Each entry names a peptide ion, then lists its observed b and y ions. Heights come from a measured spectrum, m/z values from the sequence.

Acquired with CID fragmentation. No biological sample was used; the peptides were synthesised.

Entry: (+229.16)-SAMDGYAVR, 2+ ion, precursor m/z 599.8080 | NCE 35
175.119: 0.080 (y1+)
274.187: 0.030 (y2+)
317.202: 0.050 (b1+)
345.224: 0.070 (y3+)
388.239: 0.040 (b2+)
508.288: 0.520 (y4+)
519.280: 0.040 (b3+)
565.309: 1.000 (y5+)
634.307: 0.810 (b4+)
680.336: 0.050 (y6+)
691.328: 0.120 (b5+)
811.377: 0.080 (y7+)
854.392: 0.120 (b6+)
882.414: 0.060 (y8+)
925.429: 0.240 (b7+)
1024.497: 0.160 (b8+)

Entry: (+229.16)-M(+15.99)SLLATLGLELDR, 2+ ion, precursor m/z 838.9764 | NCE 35
290.146: 0.033 (y2+)
377.206: 0.217 (b1+)
403.230: 0.333 (y3+)
458.759: 0.017 (y8++)
464.238: 0.133 (b2+)
494.277: 0.017 (y9++)
532.273: 0.133 (y4+)
550.819: 0.050 (y10++)
577.322: 0.300 (b3+)
607.361: 0.033 (y11++)
645.357: 0.117 (y5+)
650.877: 0.083 (y12++)
690.406: 0.400 (b4+)
702.378: 0.650 (y6+)
761.443: 0.400 (b5+)
815.462: 0.433 (y7+)
862.491: 0.183 (b6+)
916.510: 0.617 (y8+)
975.575: 0.217 (b7+)
987.547: 1.000 (y9+)
1032.596: 0.217 (b8+)
1100.631: 0.733 (y10+)
1145.680: 0.150 (b9+)
1213.715: 0.333 (y11+)
1274.723: 0.250 (b10+)
1300.747: 0.733 (y12+)
1387.807: 0.050 (b11+)
1502.834: 0.533 (b12+)

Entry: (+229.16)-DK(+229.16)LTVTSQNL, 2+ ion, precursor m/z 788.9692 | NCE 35
345.197: 0.070 (b1+)
508.331: 0.120 (b5++)
558.855: 0.240 (b6++)
562.283: 0.010 (y5+)
602.371: 0.090 (b7++)
661.352: 0.010 (y6+)
666.400: 0.380 (b8++)
702.455: 0.040 (b2+)
723.422: 1.000 (b9++)
762.399: 0.020 (y7+)
815.539: 0.040 (b3+)
916.587: 0.050 (b4+)
1015.655: 0.100 (b5+)
1116.703: 0.050 (b6+)
1203.735: 0.020 (b7+)
1232.741: 0.060 (y9+)
1331.793: 0.030 (b8+)

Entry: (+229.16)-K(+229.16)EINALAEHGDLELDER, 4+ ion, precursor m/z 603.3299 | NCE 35
304.162: 0.210 (y2+)
358.739: 0.020 (b2++)
472.302: 0.010 (b4++)
488.957: 0.120 (b9+++)
507.821: 0.110 (b5++)
532.273: 0.020 (y4+)
542.257: 0.030 (y9++)
546.307: 0.260 (b11+++)
564.363: 0.100 (b6++)
584.002: 0.080 (b12+++)
627.016: 0.180 (b13+++)
661.315: 0.030 (y5+)
664.403: 0.130 (b8++)
664.710: 0.160 (b14+++)
703.053: 1.000 (b15+++)
732.932: 0.020 (b9++)
746.067: 0.010 (b16+++)
774.399: 0.030 (y6+)
818.957: 0.010 (b11++)
889.426: 0.020 (y7+)
946.448: 0.060 (y8+)

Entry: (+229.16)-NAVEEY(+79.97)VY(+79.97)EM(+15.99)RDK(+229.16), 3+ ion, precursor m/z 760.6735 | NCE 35
246.155: 0.011 (y2++)
324.206: 0.111 (y3++)
344.213: 0.267 (b1+)
376.276: 1.000 (y1+)
397.723: 0.267 (y4++)
415.250: 0.311 (b2+)
462.245: 0.078 (y5++)
491.303: 0.189 (y2+)
514.319: 0.422 (b3+)
583.759: 0.122 (y6++)
633.294: 0.156 (y7++)
643.361: 0.456 (b4+)
647.404: 0.133 (y3+)
754.808: 0.078 (y8++)
772.404: 0.300 (b5+)
794.439: 0.100 (y4+)
819.330: 0.100 (y9++)
883.851: 0.078 (y10++)
895.359: 0.156 (b11++)
923.482: 0.033 (y5+)
933.385: 0.178 (y11++)
952.872: 0.600 (b12++)
968.904: 0.267 (y12++)
1015.434: 0.289 (b6+)
1114.502: 0.144 (b7+)
1166.511: 0.022 (y6+)
1265.580: 0.022 (y7+)
1357.532: 0.056 (b8+)
1486.574: 0.167 (b9+)